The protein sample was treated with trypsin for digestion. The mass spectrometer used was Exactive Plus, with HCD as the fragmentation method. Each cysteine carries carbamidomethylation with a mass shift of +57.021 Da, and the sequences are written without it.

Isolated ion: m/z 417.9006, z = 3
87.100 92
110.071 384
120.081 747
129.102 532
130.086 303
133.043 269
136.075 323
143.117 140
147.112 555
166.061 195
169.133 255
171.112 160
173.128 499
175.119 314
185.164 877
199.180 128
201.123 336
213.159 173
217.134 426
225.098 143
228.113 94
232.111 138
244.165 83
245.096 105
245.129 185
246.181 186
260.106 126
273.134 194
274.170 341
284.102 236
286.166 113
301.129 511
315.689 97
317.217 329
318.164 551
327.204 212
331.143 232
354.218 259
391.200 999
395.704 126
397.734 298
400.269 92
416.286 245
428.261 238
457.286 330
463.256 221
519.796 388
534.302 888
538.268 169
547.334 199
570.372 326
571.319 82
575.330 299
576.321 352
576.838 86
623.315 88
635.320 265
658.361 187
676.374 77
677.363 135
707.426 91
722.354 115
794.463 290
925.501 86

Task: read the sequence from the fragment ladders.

From precursor m/z 417.9006 and charge 3+, the neutral mass comes to 1250.680 Da.

The y-ion series, read from the C-terminus, with a start of 19.018 (water plus a proton):
y1 147.112: +128.094 = K
y2 246.181: +99.069 = V
y3 317.217: +71.036 = A
y4 416.286: +99.069 = V
y5 576.321: +160.035 = C(+57.02)
y6 677.363: +101.042 = T
From the last y ion to the intact peptide (MH+): 574.32 = unidentified residues

b ladder from the N-terminus, baseline proton = 1.007:
b? 428.261: +427.254 = unidentified residues
b? 575.330: +147.069 = F
b? 676.374: +101.044 = T

Putting the steps together: [427.254 Da]FTCVAVK. This is not a full sequence.

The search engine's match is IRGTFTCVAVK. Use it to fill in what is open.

427.254 = IRGT (calculated 427.254)
The whole peptide comes to 1250.681 Da, against 1250.680 measured.

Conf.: 0.99
Peak labels: 120.081 imm(F), 129.102 y1-H2O, 130.086 y1-NH3, 133.043 imm(C(cam)), 147.112 y1, 246.181 y2, 317.217 y3, 331.143 internal CVA, 416.286 y4, 428.261 b4, 547.334 a5, 575.330 b5, 576.321 y5, 658.361 b6-H2O, 676.374 b6, 677.363 y6
Another precursor seems to contribute: VILMSHLGRPK [z=3] - 213.159 b2, 244.165 y2, 400.269 y3, 457.286 b4, 570.372 y5, 707.426 y6, 794.463 b7, 925.501 y8